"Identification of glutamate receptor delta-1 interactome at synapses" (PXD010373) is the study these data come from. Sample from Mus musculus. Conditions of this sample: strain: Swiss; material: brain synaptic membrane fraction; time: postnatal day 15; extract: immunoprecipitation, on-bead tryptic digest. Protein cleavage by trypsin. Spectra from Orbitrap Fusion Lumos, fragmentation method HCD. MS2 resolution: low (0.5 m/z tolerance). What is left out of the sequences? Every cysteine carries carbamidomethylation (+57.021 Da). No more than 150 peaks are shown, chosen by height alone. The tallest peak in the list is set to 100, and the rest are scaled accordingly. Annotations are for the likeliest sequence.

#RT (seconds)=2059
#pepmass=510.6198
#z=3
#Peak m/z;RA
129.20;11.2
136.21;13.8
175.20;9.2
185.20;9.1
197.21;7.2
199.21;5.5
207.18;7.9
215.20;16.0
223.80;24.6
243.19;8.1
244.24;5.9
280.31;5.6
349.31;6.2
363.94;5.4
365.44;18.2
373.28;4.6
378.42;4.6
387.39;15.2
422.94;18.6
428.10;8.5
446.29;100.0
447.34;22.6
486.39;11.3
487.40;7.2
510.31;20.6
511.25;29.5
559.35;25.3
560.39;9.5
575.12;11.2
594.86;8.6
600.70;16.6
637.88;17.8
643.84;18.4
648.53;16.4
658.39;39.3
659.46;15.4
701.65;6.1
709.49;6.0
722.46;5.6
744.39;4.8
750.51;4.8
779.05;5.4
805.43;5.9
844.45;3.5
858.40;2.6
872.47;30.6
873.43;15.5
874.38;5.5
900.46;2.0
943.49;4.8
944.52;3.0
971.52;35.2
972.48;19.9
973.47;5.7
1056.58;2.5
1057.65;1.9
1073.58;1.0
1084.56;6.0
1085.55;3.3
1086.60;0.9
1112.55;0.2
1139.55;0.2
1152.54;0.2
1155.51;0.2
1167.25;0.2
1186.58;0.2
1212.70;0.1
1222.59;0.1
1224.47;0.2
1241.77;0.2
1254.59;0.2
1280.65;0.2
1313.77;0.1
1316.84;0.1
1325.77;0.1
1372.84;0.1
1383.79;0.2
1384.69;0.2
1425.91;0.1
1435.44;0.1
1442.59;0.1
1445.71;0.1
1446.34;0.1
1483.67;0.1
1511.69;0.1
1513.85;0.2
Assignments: 446.29 y4, 658.39 y6, 971.52 b9, 872.47 b8, 559.35 y5, 223.80 y4++, 447.34 y4 iso1, 972.48 b9 iso1, 648.53 y12++, 873.43 b8 iso1, 659.46 y6 iso1, 387.39 b7++, 136.21 immonium Y, 486.39 b9++, 560.39 y5 iso1, 175.20 y1 or y3++, 207.18 a2, 349.31 y3, 1084.56 b10, 280.31 y5++, 378.42 b7-H2O++, 1085.55 b10 iso1
First choice: AYSRPTPVVLPSSR, high
Modifications: none; Chemical formula: C68H112N20O20; Bonds covered: 6 of 13; Protein: USP6 N-terminal-like protein (Usp6nl, Q80XC3)